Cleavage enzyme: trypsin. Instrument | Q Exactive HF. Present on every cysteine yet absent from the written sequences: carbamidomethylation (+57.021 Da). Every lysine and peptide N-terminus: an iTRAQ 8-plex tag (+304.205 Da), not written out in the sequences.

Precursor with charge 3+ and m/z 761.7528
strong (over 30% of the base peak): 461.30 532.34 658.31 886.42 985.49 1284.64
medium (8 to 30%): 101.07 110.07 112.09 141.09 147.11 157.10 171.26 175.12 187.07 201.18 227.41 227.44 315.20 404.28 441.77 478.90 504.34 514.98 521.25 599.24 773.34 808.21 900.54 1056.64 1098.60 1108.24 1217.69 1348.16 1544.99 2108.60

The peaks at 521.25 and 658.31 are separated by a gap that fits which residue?
The peaks are 137.06 apart, matching histidine (H) with residue mass 137.06.

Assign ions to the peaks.
175.12 is y1 +R | 521.25 is y4 +SCV | 658.31 is y5 +H | 773.34 is y6 +D | 886.42 is y7 +L | 985.49 is y8 +V | 1284.64 is y11 +GEL | 404.28 is b1 +V | 461.30 is b2 +G | 532.34 is b3 +A | 900.54 is b7 | 1056.64 is b9 +VG | 504.34 is a3 | 157.10 is GV internal | 187.07 is GE internal | 110.07 is imm(H) | 112.09 is imm(R-17)

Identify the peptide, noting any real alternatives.
VGAPLTGVGELVLDHSCVR (0.99)

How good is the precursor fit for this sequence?
The m/z should be 761.7526 in theory, so the error is +0.3 ppm.

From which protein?
Mitochondrial ubiquitin ligase activator of NFKB 1 (MUL1, A0A452FFX4), residues 191 to 209.

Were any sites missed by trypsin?
Missed cleavages: none.

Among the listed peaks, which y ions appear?
y1, y4, y5, y6, y7, y8 and y11.